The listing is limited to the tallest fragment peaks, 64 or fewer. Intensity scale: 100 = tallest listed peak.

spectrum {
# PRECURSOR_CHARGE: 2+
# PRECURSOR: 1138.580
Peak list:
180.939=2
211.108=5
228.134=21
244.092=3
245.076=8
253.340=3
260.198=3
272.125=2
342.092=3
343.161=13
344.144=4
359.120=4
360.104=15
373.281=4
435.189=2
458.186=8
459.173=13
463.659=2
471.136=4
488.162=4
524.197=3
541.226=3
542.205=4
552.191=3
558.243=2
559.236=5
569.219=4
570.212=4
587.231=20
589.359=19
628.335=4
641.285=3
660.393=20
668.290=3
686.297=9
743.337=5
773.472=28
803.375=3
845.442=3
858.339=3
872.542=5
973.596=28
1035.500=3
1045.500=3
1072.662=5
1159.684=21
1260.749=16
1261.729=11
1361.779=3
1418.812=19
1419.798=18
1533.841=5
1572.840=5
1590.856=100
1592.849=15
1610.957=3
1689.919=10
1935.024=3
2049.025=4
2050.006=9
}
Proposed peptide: VQDDEVGDGTTSVTVLASELLK, firm, 99%
Monoisotopic mass: 2275.1431 Da
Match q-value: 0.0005
From protein: T-complex protein 1 subunit beta (NEMVEDRAFT_v1g124119, A7SMT4)
Position in protein: 64-85
Assigned peaks: y16 (1590.86) | y9 (973.60) | y7 (773.47) | b2 (228.13) | y11 (1159.68) | b5 (587.23) | y6 (660.39) | y5 (589.36) | y14 (1418.81) | y12 (1260.75) | internal DDE (360.10) | b3 (343.16) | internal DDEV (459.17) | y17 (1689.92) | b6 (686.30) | b4 (458.19) | internal DE (245.08) | y15 (1533.84) | y8 (872.54) | b2-NH3 (211.11) | y16-H2O (1572.84) | a5 (559.24) | y10 (1072.66) | b5-NH3 (570.21) | y20 (2049.03) | internal QDDE (488.16) | internal DEV (344.14) | internal QDD (359.12) | y3 (373.28) | b5-H2O (569.22) | b8 (858.34) | internal QD (244.09) | y13 (1361.78) | b6-H2O (668.29) | internal DDE-H2O (342.09) | y2 (260.20) | internal VGD (272.13)

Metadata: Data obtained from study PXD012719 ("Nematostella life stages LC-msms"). Organism(s): Nematostella vectensis. The sample was digested using trypsin. Data acquired on Q Exactive. Multiply charged fragments may be listed at their singly charged m/z, since the data were charge-deconvoluted.